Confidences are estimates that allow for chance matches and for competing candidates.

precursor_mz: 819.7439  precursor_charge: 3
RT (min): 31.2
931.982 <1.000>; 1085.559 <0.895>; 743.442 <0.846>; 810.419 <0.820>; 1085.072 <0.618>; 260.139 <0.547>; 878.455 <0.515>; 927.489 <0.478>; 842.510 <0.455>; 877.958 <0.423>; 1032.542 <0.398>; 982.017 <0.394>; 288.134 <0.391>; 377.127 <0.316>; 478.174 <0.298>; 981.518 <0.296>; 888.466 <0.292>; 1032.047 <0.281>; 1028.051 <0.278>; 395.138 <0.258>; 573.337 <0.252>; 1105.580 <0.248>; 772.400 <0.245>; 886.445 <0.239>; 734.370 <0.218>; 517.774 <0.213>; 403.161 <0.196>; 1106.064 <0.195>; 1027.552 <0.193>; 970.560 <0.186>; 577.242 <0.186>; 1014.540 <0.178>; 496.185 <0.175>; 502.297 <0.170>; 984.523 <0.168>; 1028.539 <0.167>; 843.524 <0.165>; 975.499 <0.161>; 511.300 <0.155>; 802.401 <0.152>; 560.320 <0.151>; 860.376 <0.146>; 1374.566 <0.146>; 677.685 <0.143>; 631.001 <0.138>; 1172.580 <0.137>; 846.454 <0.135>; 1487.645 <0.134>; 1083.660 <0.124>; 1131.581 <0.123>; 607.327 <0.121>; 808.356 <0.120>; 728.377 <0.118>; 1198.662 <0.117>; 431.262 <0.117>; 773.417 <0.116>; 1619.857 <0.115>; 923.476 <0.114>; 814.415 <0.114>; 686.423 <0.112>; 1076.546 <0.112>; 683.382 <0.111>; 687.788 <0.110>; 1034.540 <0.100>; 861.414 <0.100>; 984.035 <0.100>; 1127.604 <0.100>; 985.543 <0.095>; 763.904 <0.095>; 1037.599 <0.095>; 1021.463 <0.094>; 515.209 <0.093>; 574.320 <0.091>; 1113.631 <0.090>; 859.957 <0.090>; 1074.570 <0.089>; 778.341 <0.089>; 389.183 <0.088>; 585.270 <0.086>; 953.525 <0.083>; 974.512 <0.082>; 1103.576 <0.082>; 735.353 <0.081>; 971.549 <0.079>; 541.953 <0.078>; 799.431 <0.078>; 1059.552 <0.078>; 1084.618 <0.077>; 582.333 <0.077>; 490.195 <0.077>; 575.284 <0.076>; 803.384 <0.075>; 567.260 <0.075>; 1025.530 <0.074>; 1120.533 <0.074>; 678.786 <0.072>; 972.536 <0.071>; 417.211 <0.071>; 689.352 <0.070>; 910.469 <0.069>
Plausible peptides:
- C[Carbamidomethyl]SFTVSGVPSNTDLQVGLAAGGGLK and a sodium ion in place of a proton (+21.982 Da), position not fixed by the fragments, probability 90%
Protein match: Uncharacterized protein (MXAN_7212, Q1CW98); Position in protein: 90-114; Organism: Myxococcus xanthus; Observed mass: 2456.210 Da
Fragment ions:
b3-H2O	377.127
b3	395.138
y5	431.262
b4-H2O	478.174
b4	496.185
y6	502.297
y7	573.337
b5-H2O	577.242
y8	686.423
y9	743.442
y17²⁺	810.419
y10	842.510
y18²⁺	859.957
y19²⁺	888.466
y20-NH3²⁺	923.476
y20²⁺	931.982
y11	970.560
y21²⁺	981.518
y21²⁺ 13C	982.017
y22²⁺	1032.047
y22²⁺ 13C	1032.542
y12	1083.660
y23²⁺	1105.580
b13	1374.566
b14	1487.645
y17	1619.857

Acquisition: The sample derives from Myxococcus xanthus DK 1622. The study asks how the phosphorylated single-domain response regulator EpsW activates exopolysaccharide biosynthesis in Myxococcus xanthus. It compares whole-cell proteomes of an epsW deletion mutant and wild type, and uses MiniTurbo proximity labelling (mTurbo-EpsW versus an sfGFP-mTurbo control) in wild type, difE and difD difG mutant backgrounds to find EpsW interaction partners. Protein cleavage by trypsin. Run on Orbitrap Exploris 480, fragmented with HCD.